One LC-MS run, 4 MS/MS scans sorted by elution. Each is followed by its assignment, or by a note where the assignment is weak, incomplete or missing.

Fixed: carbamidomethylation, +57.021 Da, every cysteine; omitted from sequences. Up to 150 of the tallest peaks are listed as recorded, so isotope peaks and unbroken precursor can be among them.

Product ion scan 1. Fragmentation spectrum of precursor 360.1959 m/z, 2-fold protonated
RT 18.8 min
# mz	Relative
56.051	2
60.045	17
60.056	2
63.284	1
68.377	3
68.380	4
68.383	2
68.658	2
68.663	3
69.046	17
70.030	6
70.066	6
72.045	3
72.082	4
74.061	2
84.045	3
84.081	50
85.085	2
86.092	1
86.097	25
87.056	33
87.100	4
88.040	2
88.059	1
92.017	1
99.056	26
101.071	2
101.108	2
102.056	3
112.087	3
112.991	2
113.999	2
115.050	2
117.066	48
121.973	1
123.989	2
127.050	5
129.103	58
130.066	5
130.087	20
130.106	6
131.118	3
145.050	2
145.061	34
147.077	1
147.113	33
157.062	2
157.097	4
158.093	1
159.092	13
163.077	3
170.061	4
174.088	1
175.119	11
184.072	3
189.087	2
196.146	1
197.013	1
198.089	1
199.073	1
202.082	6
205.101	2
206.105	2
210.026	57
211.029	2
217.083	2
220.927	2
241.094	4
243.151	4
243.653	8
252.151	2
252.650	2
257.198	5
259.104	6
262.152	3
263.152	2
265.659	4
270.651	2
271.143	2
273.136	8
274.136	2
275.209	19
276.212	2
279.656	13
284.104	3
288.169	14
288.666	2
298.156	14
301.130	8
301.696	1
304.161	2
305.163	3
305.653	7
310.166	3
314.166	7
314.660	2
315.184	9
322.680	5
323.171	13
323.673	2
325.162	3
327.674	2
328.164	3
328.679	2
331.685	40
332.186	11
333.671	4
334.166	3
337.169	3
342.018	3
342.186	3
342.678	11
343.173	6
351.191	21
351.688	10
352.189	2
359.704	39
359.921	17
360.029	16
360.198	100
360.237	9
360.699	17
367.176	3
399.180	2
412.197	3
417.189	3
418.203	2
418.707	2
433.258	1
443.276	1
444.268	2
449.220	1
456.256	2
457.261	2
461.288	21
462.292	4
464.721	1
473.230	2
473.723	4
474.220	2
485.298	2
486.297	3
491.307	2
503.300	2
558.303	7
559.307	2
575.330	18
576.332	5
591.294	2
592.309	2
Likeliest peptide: none found
Precursor neutral mass: 718.377 Da

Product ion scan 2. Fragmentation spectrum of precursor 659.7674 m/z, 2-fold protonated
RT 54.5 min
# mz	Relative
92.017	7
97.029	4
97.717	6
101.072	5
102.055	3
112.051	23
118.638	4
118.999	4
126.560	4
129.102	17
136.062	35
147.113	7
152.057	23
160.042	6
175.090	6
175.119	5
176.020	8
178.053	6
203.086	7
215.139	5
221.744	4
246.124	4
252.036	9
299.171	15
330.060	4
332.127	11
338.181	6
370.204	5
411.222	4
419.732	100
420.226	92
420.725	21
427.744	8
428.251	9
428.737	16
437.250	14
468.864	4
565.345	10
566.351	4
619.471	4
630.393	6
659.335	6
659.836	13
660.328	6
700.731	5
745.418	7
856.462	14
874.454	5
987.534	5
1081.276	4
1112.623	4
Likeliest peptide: unknown
Precursor neutral mass: 1317.520 Da

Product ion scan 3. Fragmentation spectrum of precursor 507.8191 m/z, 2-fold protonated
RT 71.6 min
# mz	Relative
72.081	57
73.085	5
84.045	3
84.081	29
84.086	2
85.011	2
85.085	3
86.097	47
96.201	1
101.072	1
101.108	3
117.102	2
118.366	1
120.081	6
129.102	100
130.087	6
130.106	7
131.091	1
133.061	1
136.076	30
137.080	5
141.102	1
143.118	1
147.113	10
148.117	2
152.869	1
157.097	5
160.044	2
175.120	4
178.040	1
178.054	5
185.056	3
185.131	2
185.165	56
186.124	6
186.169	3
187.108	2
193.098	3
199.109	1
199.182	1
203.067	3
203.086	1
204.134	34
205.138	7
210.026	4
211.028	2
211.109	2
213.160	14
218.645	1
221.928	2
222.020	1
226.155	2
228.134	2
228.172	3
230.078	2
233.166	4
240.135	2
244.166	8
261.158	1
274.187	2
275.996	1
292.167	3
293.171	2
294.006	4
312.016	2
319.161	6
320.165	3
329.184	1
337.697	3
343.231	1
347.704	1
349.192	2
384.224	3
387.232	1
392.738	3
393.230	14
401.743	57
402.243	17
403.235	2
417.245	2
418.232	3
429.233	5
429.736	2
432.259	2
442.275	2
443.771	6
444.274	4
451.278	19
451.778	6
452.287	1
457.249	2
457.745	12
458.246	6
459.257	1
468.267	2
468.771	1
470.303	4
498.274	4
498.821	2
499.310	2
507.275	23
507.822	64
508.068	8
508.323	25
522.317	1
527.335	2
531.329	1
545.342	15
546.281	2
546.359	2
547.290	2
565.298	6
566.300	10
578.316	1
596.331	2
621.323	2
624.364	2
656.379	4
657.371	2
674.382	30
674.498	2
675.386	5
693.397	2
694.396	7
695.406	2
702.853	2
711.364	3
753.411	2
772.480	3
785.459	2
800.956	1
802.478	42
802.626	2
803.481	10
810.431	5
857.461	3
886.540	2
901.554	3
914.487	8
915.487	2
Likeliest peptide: no peptide assigned
Precursor neutral mass: 1013.624 Da
Seems to contain ions of: VGYKFVDGK (2+, m/z 506.78): y1 (147.113), b2 (157.097), y2 (204.134), y3 (319.161), y4 (418.232), y5 (565.298), y6 (693.397), b6 (694.396)

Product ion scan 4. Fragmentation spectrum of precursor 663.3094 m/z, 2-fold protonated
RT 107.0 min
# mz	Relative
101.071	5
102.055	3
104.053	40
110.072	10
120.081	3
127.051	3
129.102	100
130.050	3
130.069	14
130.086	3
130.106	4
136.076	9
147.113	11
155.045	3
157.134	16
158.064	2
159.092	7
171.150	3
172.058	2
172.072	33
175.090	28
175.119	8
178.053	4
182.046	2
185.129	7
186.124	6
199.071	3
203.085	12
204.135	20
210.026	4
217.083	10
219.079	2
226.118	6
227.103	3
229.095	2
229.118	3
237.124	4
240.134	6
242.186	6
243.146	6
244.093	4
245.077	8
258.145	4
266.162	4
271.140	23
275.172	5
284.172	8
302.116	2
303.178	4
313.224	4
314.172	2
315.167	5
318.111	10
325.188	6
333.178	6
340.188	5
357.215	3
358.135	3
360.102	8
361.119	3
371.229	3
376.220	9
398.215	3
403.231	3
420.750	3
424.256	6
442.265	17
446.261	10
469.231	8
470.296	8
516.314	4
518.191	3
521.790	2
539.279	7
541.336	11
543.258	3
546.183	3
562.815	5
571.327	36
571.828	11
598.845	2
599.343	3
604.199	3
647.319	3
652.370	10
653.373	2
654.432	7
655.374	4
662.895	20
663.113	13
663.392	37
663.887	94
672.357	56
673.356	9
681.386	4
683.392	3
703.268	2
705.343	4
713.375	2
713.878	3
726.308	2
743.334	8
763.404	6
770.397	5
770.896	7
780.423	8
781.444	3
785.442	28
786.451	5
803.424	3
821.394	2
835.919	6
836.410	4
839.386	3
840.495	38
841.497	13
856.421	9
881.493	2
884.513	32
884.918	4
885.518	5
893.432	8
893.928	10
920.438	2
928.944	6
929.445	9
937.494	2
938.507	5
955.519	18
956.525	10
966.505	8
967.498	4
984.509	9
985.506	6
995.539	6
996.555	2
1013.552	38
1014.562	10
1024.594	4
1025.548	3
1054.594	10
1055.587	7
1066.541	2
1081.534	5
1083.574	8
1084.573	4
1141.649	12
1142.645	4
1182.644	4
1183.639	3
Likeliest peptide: none found
Precursor neutral mass: 1324.604 Da
Seems to contain ions of: ALKEVLPELEGK (2+, m/z 663.39): y1 (147.113), b2 (185.129), y2 (204.135), b3 (313.224), y3 (333.178), b4 (442.265), y4 (446.261), b5 (541.336), y6 (672.357), y7 (785.442), y8 (884.513), y9 (1013.552), y10 (1141.649)

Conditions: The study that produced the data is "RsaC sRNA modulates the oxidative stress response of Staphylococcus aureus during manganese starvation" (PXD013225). This sample is of Staphylococcus aureus origin. Recorded for this sample: material: cytoplasmic proteins; method: label-free nanoLC-MS/MS. Digestion of the proteins employed trypsin.